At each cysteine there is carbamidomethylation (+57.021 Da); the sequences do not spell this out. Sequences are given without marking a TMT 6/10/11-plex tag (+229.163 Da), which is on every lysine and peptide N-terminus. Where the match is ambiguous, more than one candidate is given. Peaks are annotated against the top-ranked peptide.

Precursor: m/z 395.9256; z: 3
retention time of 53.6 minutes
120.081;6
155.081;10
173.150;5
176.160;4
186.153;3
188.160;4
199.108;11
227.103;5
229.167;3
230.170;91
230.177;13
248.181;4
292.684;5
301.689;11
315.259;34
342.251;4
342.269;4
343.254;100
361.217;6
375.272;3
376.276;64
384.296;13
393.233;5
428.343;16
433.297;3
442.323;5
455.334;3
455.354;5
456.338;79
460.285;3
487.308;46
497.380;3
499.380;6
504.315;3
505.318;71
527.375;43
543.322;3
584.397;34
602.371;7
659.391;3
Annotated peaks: 376.276 y1 +K, 505.318 y2 +E, 602.371 y3 +P, 301.689 y3^2, 659.391 y4 +G, 343.254 b1 +L, 456.338 b2 +I, 527.375 b3 +A, 584.397 b4 +G, 487.308 y2-H2O, 292.684 y3-H2O^2, 315.259 a1, 428.343 a2, 499.380 a3, 155.081 internal-GP, 199.108 internal-PE-CO, 227.103 internal-PE, 230.170 cleaved tag
Likeliest peptide: LIAGPEK
Estimated confidence: secure
Competing matches: none
Calculated monoisotopic mass: 1184.7535 Da | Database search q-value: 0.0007 | Protein match: Nicotinate phosphoribosyltransferase (NAPRT, Q6XQN6) | Protein positions: 157-163 | Protein's organism: Homo sapiens | Residues the ladder does not order: none

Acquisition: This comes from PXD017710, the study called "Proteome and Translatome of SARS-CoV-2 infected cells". Source organism: Homo sapiens. Digested with trypsin. Data were collected with HCD fragmentation on Q Exactive HF.